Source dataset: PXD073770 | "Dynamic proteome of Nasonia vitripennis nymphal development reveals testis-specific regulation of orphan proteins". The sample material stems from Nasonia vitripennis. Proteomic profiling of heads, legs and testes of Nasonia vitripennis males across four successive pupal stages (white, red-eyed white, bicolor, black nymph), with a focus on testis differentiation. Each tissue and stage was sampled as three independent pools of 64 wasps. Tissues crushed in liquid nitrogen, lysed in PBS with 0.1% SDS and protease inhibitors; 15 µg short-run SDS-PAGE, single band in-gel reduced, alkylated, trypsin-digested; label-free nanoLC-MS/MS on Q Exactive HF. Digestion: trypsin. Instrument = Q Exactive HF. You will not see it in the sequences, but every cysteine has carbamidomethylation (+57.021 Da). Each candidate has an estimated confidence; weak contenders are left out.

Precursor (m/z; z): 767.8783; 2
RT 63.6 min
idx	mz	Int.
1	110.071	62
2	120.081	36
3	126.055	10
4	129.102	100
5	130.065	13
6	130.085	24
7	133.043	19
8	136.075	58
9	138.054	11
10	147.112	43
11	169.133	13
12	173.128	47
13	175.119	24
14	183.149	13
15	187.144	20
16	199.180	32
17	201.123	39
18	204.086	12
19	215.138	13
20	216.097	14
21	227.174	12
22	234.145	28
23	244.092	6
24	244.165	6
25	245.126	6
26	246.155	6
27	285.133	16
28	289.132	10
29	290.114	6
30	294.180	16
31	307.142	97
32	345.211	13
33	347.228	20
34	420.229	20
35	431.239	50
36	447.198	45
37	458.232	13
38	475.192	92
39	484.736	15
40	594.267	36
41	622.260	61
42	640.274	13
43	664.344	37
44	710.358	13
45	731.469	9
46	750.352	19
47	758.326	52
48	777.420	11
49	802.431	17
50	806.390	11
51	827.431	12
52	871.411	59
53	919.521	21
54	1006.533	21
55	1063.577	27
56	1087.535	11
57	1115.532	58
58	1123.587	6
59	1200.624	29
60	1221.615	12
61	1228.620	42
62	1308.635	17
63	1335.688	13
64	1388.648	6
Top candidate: DIEREDIPFICK - highly likely
Molecular formula: C67H107N17O22S
Share of listed intensity explained: 43%
Cleavages seen: 7 of 11
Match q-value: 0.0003
Protein: T-complex protein 1 subunit delta (100118805, A0A7M7G3I7)
Taxon: Nasonia vitripennis
Residues the ladder does not order: I2-D6
Peak assignments: 147.11 [y1]; 307.14 [y2]; 420.23 [y3]; 664.34 [y5]; 777.42 [y6]; 710.36 [y11++]; 758.33 [b6]; 871.41 [b7]; 484.74 [b8++]; 1115.53 [b9]; 1228.62 [b10]; 1388.65 [b11]; 129.10 [y1-H2O]; 130.09 [y1-NH3]; 289.13 [y2-H2O]; 290.11 [y2-NH3]; 201.12 [a2]; 1087.54 [a9]; 1200.62 [a10]; 120.08 [Imm-F]; 133.04 [Imm-C(cam)]